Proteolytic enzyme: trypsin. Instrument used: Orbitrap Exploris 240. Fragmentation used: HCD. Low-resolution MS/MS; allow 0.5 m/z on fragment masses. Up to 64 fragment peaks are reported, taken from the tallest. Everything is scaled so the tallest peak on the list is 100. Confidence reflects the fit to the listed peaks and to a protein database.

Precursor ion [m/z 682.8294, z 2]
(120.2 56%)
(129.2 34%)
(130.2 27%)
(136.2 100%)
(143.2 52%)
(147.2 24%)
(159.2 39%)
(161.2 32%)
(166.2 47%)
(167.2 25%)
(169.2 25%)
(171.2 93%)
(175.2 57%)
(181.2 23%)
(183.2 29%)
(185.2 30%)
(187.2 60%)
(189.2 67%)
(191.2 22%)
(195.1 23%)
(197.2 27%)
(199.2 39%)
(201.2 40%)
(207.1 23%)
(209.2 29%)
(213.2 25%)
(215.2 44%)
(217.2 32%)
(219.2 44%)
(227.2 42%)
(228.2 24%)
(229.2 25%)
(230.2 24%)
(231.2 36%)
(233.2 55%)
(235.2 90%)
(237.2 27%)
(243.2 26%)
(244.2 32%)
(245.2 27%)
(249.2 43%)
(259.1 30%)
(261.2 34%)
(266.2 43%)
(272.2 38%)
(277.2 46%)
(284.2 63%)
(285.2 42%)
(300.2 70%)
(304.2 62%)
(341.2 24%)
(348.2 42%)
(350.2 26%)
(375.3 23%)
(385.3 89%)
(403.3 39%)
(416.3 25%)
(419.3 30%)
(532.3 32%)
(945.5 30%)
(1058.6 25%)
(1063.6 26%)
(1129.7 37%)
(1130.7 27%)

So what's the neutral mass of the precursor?
In daltons, 1363.644, from (m/z − 1.00728) × 2.

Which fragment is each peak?
a2 161.2, b2-H2O 171.2, b2 189.2, b3-H2O 284.2, a4 375.3, y3 385.3, b4 403.3, y4 532.3, y8-NH3 945.5, y9 1063.6

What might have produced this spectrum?
1. STITGIEMFHQT (confident, 98%)

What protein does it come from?
Elongation factor Tu (408328, A0A7M7R6B3), residues 305 to 316.

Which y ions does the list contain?
y3, y4 and y9.